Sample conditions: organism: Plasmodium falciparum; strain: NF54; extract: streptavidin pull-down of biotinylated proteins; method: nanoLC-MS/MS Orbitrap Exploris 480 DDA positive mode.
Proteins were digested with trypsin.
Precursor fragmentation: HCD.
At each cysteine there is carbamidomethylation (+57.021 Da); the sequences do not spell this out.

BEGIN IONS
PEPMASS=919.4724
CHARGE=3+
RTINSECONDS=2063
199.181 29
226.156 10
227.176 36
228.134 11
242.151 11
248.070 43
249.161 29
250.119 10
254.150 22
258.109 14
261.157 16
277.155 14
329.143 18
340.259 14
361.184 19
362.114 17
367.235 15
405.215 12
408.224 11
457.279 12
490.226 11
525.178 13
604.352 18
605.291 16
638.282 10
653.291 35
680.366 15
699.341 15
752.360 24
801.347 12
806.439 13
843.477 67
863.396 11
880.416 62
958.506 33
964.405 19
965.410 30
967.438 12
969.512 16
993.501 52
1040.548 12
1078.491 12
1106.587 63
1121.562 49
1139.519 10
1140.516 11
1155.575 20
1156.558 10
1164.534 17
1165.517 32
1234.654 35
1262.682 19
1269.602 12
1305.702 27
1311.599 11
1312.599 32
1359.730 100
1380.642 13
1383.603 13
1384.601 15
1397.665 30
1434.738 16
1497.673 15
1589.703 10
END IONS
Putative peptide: KSQIFTTYADNQPGVLIQVYEGER 0.99
PTMs: none
Formula: C123H190N32O40
Calculated monoisotopic mass: 2755.3817 Da
Error: +5.0 ppm
Matched intensity: 42%
Bonds covered: 16 of 23
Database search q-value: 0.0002
Identified fragments:
* 254.150 = int. PGV
* 361.184 = y3
* 367.235 = int. PGVL
* 457.279 = b4
* 490.226 = y4
* 604.352 = b5
* 653.291 = y5
* 680.366 = y12^2+
* 699.341 = b12^2+
* 752.360 = y6
* 806.439 = b7
* 863.396 = y7-NH3
* 880.416 = y7
* 969.512 = b8
* 993.501 = y8
* 1040.548 = b9
* 1106.587 = y9
* 1155.575 = b10
* 1262.682 = y11
* 1269.602 = b11
* 1359.730 = y12
* 1380.642 = b12-NH3
* 1397.665 = b12
Likely interfering peptide: SCNYFSIYYDDFNK, charge 2, m/z 918.39; its peaks: b2 248.070, y2 261.157, b3 362.114, y3 408.224, b4 525.178, y5 638.282, y6 801.347, y7 964.405, y10 1311.599